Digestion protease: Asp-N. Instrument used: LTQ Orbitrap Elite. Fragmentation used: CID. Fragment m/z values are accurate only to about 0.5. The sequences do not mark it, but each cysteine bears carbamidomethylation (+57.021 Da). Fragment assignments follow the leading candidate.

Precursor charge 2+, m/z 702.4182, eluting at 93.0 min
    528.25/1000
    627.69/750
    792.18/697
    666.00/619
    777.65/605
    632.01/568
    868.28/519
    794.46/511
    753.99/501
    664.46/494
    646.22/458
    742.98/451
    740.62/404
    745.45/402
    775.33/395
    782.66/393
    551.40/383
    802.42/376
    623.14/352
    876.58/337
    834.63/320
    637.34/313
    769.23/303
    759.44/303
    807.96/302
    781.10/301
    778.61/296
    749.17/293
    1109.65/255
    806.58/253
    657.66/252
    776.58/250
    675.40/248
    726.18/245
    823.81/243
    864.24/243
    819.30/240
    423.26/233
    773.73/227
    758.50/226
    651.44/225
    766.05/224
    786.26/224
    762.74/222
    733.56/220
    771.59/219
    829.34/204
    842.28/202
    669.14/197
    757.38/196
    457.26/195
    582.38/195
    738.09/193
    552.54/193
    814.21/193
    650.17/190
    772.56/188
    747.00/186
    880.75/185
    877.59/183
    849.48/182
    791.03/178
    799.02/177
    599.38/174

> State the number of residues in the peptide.
12 residues long.

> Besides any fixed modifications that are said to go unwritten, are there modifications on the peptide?
Yes; acetylation on the N-terminus.

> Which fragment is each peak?
- y3, 423.26
- y4, 551.40
- y5, 664.46
- y6, 777.65
- y7, 876.58
- y11++, 632.01
- b4, 457.26
- b5, 528.25
- b7, 740.62
- b10, 1109.65
- y6 isotope, 778.61
- y7 isotope, 877.59

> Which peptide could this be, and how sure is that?
  [+42.0106]-VSNNAVIIKKYL | 0.99

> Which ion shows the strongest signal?
The signal at m/z 528.25 corresponds to b5, namely the first 5 residues (VSNNA), charge 1+.